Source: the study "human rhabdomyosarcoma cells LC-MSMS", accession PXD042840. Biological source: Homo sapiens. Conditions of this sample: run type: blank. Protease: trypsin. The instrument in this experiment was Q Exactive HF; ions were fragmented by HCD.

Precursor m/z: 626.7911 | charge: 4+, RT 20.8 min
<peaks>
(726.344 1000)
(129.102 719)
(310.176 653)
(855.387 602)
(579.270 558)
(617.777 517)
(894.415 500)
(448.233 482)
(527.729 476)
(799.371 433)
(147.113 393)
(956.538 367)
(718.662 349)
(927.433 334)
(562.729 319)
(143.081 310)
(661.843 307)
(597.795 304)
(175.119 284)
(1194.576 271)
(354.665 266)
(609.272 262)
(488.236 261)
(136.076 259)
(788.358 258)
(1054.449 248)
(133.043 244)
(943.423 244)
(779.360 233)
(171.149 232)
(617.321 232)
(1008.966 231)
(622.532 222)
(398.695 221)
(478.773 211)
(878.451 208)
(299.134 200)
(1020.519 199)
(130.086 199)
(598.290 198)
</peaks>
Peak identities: 726.344 y5 | 855.387 y6 | 579.270 y4 | 448.233 y3 | 799.371 y12 2+ | 718.662 y17 3+ | 927.433 y15 2+ | 143.081 b2 | 661.843 y10 2+ | 597.795 y9 2+ | 175.119 y1 | 1194.576 y9 | 354.665 b7 2+ | 488.236 b5 | 136.076 imm(Y) | 133.043 imm(C(cam)) | 779.360 b8 | 1008.966 y16 2+ | 622.532 prec-NH3 4+
Peptide matches:
  AAAHHYGAQC(cam)DKPNKEFMLC(cam)R (firm, 99%)
Modified residues: carbamidomethylation on C10 and carbamidomethylation on C20; Theoretical neutral mass: 2503.1307 Da; Explained intensity: 50%; Cleavages seen: 14 of 20; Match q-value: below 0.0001; Protein: NADH dehydrogenase [ubiquinone] 1 alpha subcomplex subunit 8 (NDUFA8, P51970); Order not shown by the fragments: A3-H4, C10-D11, P13-K15, L19-C20